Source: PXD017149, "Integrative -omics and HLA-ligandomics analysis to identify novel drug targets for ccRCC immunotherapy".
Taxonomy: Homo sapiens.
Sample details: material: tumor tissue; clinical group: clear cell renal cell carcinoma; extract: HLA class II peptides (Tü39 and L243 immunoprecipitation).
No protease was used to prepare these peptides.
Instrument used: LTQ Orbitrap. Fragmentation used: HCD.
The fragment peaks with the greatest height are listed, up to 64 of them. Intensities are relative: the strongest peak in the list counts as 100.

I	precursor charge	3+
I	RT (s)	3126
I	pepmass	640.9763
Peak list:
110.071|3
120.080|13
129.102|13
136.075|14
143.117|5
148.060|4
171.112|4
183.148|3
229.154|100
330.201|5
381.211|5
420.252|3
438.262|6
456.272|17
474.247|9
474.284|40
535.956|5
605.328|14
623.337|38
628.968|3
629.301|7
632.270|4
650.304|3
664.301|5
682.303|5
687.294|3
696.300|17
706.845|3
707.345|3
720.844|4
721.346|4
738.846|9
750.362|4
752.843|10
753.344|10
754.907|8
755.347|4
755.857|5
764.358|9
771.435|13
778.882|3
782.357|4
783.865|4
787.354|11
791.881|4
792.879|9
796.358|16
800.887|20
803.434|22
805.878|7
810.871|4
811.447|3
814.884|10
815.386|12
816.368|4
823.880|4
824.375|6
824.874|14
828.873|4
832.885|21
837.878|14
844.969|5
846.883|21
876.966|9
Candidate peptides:
1. RRDSYYM(ox)TSSQLSTPL (0.90)
Modifications: oxidation on M7
Chemical formula: C81H129N23O29S
Monoisotopic mass: 1919.9047 Da
Precursor error: +1.2 ppm
Explained intensity: 34%
Bond coverage: 5 of 15
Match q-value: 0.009
Neutral mass: 1919.907 Da
Assignments: 136.075 = imm. Y, 229.154 = y2, 330.201 = y3, 632.270 = b10++, 687.294 = b11-H2O++, 696.300 = b11++, 752.843 = b12++, 753.344 = b12++ isotope, 787.354 = b13-H2O++, 796.358 = b13++, 837.878 = b14-H2O++, 846.883 = b14++